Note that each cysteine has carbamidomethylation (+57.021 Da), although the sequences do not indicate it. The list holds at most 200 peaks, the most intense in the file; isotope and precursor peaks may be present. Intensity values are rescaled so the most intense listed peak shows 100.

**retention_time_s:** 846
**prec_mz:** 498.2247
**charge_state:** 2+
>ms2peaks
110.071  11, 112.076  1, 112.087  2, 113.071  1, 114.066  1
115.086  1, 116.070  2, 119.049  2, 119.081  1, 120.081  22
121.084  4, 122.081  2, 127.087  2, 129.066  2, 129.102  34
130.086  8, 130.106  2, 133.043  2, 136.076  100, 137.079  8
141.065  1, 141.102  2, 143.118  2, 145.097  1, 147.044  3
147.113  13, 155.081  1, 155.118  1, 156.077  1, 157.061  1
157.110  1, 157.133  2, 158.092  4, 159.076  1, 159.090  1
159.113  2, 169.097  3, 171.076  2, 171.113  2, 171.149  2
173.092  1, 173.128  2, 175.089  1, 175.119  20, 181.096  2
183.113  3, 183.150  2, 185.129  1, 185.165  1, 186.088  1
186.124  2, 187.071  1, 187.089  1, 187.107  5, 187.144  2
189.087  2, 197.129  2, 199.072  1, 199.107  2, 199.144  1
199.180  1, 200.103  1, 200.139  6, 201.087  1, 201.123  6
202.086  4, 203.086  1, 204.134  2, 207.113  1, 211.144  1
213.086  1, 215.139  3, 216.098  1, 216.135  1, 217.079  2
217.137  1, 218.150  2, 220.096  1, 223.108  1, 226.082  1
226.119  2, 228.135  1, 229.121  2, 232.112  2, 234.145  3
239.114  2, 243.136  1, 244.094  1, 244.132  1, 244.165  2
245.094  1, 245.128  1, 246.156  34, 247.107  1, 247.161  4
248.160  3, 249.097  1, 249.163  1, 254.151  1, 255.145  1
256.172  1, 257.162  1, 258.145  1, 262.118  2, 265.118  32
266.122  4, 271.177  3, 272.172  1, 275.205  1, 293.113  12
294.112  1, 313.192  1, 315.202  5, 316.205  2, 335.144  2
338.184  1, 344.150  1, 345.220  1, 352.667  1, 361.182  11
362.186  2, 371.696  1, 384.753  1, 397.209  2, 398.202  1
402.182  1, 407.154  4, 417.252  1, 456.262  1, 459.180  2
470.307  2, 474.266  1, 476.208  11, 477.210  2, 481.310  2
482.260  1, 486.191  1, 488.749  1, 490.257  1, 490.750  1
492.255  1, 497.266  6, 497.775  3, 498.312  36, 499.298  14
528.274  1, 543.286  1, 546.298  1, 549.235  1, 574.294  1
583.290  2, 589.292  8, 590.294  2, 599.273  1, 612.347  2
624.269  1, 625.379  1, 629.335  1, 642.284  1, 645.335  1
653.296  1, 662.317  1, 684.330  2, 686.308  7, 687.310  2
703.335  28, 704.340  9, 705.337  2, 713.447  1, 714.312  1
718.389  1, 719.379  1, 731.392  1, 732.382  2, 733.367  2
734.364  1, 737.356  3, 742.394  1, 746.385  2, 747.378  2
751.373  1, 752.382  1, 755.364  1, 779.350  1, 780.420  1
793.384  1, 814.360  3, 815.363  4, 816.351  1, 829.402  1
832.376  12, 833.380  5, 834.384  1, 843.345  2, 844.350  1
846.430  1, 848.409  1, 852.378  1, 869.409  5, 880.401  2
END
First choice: YENIDDAR, 0.99
Calculated mass: 994.4356 Da; Error: -0.7 ppm; Backbone bonds with an ion: 7 of 7; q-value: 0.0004; Precursor neutral mass: 994.435 Da
Interpreted peaks: immonium R-NH3 (112.087) | immonium Y (136.076) | immonium Y iso1 (137.079) | y1-H2O (157.110) | y1-NH3 (158.092) | int DA-CO (159.076) | y1 (175.119) | int DA (187.071) | int NI-CO (200.139) | int EN-CO (216.098) | int EN-H2O (226.082) | int NI (228.135) | int EN (244.094) | y2 (246.156) | y2 iso1 (247.161) | a2 (265.118) | a2 iso1 (266.122) | b2 (293.113) | y3 (361.182) | y3 iso1 (362.186) | b3 (407.154) | y4-NH3 (459.180) | y4 (476.208) | y4 iso1 (477.210) | y5 (589.292) | y5 iso1 (590.294) | y6-NH3 (686.308) | y6-NH3 iso1 (687.310) | y6 (703.335) | y6 iso1 (704.340) | y6 iso2 (705.337) | y7-H2O (814.360) | y7 (832.376) | y7 iso1 (833.380) | y7 iso2 (834.384)

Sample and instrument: Conditions of this sample: organism: human gut metagenome; material: feces (ex vivo cultured gut microbiota). Enzyme used for proteolysis: trypsin. The instrument in this experiment was Orbitrap Exploris 480; ions were fragmented by HCD.